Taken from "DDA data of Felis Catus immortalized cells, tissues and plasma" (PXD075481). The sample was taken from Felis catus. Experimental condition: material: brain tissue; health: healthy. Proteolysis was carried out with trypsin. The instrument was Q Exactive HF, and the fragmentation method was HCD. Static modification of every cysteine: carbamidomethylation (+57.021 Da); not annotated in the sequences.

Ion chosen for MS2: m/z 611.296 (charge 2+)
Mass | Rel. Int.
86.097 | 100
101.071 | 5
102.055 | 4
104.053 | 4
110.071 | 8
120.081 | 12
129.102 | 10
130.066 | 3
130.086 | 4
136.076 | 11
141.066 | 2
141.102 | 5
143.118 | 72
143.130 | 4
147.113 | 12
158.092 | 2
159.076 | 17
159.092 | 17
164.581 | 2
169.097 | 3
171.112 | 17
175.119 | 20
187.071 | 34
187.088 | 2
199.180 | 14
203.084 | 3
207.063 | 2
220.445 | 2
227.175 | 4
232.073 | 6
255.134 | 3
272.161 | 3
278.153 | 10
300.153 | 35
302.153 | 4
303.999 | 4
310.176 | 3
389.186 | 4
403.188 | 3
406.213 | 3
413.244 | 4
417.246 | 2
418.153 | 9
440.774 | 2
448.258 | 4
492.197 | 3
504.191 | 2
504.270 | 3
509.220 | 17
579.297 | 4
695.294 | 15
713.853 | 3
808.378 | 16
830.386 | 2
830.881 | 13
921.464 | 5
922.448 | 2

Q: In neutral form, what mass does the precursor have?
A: (m/z − 1.00728) × 2 = 1220.577 Da.

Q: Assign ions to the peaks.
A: 86.10 -> immonium L/I, 143.12 -> a_2, 300.15 -> b_3, 171.11 -> b_2, 147.11 -> y_1, 278.15 -> y_2, 129.10 -> y_1-H2O, 130.09 -> y_1-NH3, 302.15 -> int(LMG), 102.06 -> immonium E, 104.05 -> immonium M, 579.30 -> y_5, 448.26 -> y_4, 272.16 -> a_3

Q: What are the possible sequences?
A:
- GIEDDLMGLMK 99%

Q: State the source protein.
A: Serine/threonine-protein phosphatase CPPED1 (CPPED1, A0ABI7WIN5), residues 301 to 311.

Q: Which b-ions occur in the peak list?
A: b2 and b3.

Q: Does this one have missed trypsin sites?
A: No site was missed.

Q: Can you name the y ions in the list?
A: y1, y2, y4 and y5.